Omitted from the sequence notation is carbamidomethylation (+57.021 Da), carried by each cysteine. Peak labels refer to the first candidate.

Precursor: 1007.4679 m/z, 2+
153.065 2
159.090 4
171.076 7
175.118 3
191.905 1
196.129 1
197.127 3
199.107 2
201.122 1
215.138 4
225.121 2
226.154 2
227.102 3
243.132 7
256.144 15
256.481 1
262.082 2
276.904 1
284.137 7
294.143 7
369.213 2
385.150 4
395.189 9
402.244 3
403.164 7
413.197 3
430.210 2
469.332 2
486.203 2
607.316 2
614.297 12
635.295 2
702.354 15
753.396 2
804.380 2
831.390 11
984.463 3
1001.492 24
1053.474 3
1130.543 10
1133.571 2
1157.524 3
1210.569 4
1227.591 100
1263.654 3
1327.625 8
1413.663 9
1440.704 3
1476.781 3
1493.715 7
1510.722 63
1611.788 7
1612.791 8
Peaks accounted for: y1 (175.118), y3 (402.244), y6 (702.354), y7 (831.390), y9 (1001.492), y10 (1130.543), y11 (1227.591), y11++ (614.297), y12 (1413.663), y13 (1510.722), y14 (1611.788), b2 (243.132), b3 (403.164), y9-NH3 (984.463), y11-NH3 (1210.569), y13-NH3 (1493.715), b2-H2O (225.121), b3-H2O (385.150), b4-H2O (486.203), a2 (215.138), internal TP (199.107), internal PE (227.102), internal PW-CO (256.144), internal CT (262.082), internal PW (284.137), imm. W (159.090), y14 iso1 (1612.791)
Leading candidate: ELCTPWPEGLEGNEINR
Assignment confidence: 0.99
Close rivals: none found
Formula: C86H132N24O30S
Monoisotopic mass: 2012.9262 Da
Explained intensity: 81%
Bonds covered: 11 of 16
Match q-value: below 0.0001
Protein match: MRPS35 (MEDL_56066, A0A8S3UMS9)
Location: 144-160
Species: Mytilus edulis
Precursor neutral mass: 2012.921 Da

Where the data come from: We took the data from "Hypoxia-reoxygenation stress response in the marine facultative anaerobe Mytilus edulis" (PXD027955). The sample derives from Mytilus edulis. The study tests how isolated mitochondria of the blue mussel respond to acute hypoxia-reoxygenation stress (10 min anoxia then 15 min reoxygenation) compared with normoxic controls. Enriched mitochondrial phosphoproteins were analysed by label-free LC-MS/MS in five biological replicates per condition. Conditions of this sample: material: digestive gland mitochondria; extract: phosphoprotein enrichment; treatment: normoxic control. Enzyme used for proteolysis: trypsin. The experiment used Q Exactive as its mass spectrometer.